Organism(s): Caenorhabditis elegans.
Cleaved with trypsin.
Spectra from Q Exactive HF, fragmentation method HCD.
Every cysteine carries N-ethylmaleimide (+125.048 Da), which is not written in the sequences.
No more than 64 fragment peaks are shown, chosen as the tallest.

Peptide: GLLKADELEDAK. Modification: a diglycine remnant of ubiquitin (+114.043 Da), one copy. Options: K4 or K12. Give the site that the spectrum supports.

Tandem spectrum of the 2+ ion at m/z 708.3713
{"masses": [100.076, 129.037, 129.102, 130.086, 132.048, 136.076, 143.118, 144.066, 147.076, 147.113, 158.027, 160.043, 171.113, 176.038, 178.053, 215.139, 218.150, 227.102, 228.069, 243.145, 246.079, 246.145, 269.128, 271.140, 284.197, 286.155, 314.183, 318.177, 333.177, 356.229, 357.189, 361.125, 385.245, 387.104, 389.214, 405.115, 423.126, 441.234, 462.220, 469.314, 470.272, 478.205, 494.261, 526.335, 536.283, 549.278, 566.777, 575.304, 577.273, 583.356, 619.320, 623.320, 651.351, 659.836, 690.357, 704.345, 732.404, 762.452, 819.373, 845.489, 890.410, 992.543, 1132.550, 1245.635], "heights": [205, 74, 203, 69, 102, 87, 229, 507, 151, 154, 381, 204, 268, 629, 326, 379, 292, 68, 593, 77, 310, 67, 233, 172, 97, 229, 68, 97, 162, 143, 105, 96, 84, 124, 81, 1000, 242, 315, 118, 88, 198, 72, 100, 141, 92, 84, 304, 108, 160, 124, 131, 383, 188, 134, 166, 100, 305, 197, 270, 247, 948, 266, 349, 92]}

The residue carrying it is K4: GLLK(gg)ADELEDAK. K4 accounts for y(2) at 218.150, y(7) at 819.373 and y(8) at 890.410, which K12 cannot do.

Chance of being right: 0.99
Annotation: 129.102 [y(1)-H2O], 130.086 [y(1)-NH3], 143.118 [a(2)], 147.113 [y(1)], 171.113 [b(2)], 218.150 [y(2)], 284.197 [b(3)], 333.177 [y(3)], 462.220 [y(4)], 469.314 [LLK(gg) internal], 526.335 [b(4)], 566.777 [y(9)++], 575.304 [y(5)], 623.320 [y(10)++], 704.345 [y(6)], 819.373 [y(7)], 890.410 [y(8)], 1132.550 [y(9)], 1245.635 [y(10)]